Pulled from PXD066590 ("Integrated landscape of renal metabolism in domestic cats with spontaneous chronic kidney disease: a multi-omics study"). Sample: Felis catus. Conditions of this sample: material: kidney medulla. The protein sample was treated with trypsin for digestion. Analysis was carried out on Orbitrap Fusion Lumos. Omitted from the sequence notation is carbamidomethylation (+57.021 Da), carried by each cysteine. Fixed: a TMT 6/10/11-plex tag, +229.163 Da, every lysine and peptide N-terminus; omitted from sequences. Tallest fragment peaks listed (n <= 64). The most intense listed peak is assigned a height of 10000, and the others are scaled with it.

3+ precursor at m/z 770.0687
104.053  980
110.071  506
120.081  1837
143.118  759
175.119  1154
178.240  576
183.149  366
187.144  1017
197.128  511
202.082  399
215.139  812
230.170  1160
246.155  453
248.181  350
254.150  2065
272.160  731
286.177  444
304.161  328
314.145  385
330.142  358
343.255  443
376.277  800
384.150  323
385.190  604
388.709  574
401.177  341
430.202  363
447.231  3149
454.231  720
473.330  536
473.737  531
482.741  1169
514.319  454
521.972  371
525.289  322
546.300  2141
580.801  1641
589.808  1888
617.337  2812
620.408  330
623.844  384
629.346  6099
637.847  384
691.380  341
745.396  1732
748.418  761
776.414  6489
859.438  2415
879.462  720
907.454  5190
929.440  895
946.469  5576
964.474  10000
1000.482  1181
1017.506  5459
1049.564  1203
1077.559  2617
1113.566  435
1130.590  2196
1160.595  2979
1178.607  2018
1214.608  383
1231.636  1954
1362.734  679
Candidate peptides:
- LGNDFMGITLASNQAVSNAR: 99%
Share of listed intensity explained: 86%; Bonds covered: 17 of 19; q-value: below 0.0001; Protein: VOC domain-containing protein (CALB2, A0ABI8ANG1); Residues: 89-108; Taxon: Felis catus; Precursor neutral mass: 2307.184 Da; Residues the ladder does not order: G2-N3, S17-N18
Labelled peaks: immonium M = 104.05 | immonium F = 120.08 | y1 = 175.12 | int. IT-CO = 187.14 | int. IT-H2O = 197.13 | int. SN = 202.08 | int. IT = 215.14 | tag ion = 230.17 | y2 = 246.16 | int. GIT-H2O = 254.15 | int. GIT = 272.16 | int. TLA = 286.18 | int. NQA = 314.15 | int. SNQ = 330.14 | b1 = 343.26 | int. ASNQ = 401.18 | y4-NH3 = 430.20 | y4 = 447.23 | y9++ = 473.74 | b3 = 514.32 | y5 = 546.30 | y6 = 617.34 | b4 = 629.35 | y7 = 745.40 | a5 = 748.42 | b5 = 776.41 | y8 = 859.44 | a6 = 879.46 | b6 = 907.45 | y9-NH3 = 929.44 | y9 = 946.47 | b7 = 964.47 | y10-NH3 = 1000.48 | y10 = 1017.51 | a8 = 1049.56 | b8 = 1077.56 | y11-NH3 = 1113.57 | y11 = 1130.59 | b9-H2O = 1160.60 | b9 = 1178.61 | y12-NH3 = 1214.61 | y12 = 1231.64 | b11 = 1362.73